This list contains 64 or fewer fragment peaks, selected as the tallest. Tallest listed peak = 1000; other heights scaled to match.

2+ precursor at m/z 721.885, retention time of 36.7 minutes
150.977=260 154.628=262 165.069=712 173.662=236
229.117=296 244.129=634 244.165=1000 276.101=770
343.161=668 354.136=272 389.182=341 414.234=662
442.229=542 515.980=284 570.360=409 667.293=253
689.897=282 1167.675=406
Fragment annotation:
244.165	y2 +PK
570.360	y6
1167.675	y11
276.101	b2 +M(+15.99)Q
389.182	b3 +L
Potential peptides:
1) M(+15.99)QLENQLAIAAPK (confidence 0.75)
Precursor neutral mass: 1441.755 Da

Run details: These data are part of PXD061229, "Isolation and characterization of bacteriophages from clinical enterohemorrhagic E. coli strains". Phages purified on CsCl gradient, dialyzed, acetone precipitated, urea denatured, reduced/alkylated, C18 SPE cleanup, overnight trypsin digestion; nano-LC on C18 EasySpray column, 90 min gradient, DDA on Orbitrap Fusion Lumos. Sample conditions: organism: Escherichia phage; strain: phi419; material: CsCl-purified phage particles; shiga toxin gene: stx2a present. The protein sample was treated with trypsin for digestion. Instrument: Orbitrap Fusion Lumos, HCD.